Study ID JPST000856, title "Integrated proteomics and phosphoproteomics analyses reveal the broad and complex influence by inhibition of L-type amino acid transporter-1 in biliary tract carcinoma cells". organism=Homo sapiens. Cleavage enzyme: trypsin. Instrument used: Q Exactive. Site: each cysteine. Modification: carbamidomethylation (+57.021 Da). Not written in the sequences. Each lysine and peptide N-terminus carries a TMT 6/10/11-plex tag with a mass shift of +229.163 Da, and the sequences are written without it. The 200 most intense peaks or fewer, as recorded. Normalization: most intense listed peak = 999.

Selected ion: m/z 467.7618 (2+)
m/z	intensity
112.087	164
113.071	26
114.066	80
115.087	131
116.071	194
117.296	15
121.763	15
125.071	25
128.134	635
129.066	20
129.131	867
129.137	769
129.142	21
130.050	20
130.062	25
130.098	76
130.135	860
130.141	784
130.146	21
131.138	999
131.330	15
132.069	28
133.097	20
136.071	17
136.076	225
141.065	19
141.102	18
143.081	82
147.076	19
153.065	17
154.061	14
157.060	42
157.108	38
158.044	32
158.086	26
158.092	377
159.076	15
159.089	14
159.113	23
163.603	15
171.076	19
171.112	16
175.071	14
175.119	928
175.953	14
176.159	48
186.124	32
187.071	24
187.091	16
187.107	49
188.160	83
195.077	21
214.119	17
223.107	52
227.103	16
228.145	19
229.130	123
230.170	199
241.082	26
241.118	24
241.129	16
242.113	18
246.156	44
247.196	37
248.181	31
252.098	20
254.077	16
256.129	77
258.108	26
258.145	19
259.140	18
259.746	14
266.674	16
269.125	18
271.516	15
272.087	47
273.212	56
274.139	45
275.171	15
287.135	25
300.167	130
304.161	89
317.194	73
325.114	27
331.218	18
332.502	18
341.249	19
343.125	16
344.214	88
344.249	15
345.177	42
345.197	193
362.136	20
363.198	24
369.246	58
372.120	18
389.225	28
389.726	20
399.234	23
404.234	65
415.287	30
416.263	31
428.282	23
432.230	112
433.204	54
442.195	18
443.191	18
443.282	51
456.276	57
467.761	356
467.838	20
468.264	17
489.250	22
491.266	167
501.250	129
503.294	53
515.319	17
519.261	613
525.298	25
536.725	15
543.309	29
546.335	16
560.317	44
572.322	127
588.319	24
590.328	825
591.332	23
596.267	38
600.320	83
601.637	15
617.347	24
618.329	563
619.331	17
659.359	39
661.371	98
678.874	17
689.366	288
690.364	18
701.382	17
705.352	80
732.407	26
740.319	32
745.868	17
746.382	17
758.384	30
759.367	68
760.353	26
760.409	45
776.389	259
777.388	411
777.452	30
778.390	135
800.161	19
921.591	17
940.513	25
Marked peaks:
112.087,imm(R-NH3)
115.087,int AA-CO
128.134,reporter
129.131,reporter
129.137,reporter
129.142,reporter
130.135,reporter
130.141,reporter
130.146,reporter
131.138,reporter
143.081,int AA
147.076,int SS-CO
157.060,int SS-H2O
157.108,y1-H2O
158.092,y1-NH3
159.113,int SV-CO
171.112,int VA
175.071,int SS
175.119,y1
187.107,int SV
228.145,y2-H2O
229.130,y2-NH3
230.170,intact tag
246.156,y2
256.129,int SSV-H2O
258.145,int SVA
274.139,int SSV
300.167,y3-NH3
317.194,y3
345.177,int SSVA
345.197,b1
399.234,y4-NH3
404.234,a2
416.263,y4
432.230,b2
467.761,p++
468.264,p++ isotope
491.266,a3
501.250,b3-H2O
503.294,y5
519.261,b3
590.328,y6
591.332,y6 isotope
600.320,b4-H2O
618.329,b4
619.331,b4 isotope
661.371,a5
689.366,b5
690.364,b5 isotope
732.407,a6
760.409,b6
Proposed peptides:
1) DSSVAAR | 99%
Elemental formula: C35[13C]4H68N11[15N]O14
Precursor error: +0.9 ppm
Backbone bonds with an ion: 6 of 6
Protein match: Cleavage and polyadenylation specificity factor subunit 5 (NUDT21, O43809)
Position in protein: 57-63
Order taken from the database: none